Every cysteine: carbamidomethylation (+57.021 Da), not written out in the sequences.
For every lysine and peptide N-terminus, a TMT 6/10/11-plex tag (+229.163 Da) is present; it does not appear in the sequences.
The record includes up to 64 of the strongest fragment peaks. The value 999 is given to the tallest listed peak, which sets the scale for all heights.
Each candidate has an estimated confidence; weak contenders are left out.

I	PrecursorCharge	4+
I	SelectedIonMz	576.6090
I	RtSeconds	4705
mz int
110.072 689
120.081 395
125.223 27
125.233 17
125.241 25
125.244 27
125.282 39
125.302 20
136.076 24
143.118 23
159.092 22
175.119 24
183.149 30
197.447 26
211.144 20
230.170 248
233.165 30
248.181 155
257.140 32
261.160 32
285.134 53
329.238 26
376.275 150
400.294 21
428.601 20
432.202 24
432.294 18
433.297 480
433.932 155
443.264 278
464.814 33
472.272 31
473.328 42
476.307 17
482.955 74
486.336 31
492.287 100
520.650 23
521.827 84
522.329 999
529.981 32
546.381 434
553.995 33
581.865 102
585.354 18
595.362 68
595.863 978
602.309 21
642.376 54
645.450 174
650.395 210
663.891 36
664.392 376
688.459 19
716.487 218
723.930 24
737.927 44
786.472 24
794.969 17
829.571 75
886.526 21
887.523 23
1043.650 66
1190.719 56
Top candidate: VKLEDFHFLAVLGK (confidence 0.99)
Chemical formula: C102[13C]12H182N21[15N]3O25
Error: +2.1 ppm
Matched intensity: 79%
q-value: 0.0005
Protein: Protein kinase C (PRKCA, A0A8C5B954)
Organism: Gadus morhua
Stretches of unproven order: K2-L3
Fragment ions:
110.072 → imm H
120.081 → imm F
230.170 → tag ion
233.165 → int. FL-CO
257.140 → int. FH-CO
261.160 → int. FL
285.134 → int. FH
329.238 → b1
376.275 → y1
400.294 → b3²⁺
432.202 → int. FHF
433.297 → y2
443.264 → b7³⁺
464.814 → b4²⁺
492.287 → b8³⁺
522.329 → b5²⁺
529.981 → b9³⁺
546.381 → y3
595.863 → b6²⁺
645.450 → y4
664.392 → b7²⁺
716.487 → y5
737.927 → b8²⁺
829.571 → y6
1043.650 → b5
1190.719 → b6

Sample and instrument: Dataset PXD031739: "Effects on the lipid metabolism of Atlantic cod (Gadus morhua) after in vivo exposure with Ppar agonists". Source species: Gadus morhua. The sample: material: liver. The digest was prepared with trypsin. The fragmentation method was HCD, and the measurements were made on Q Exactive.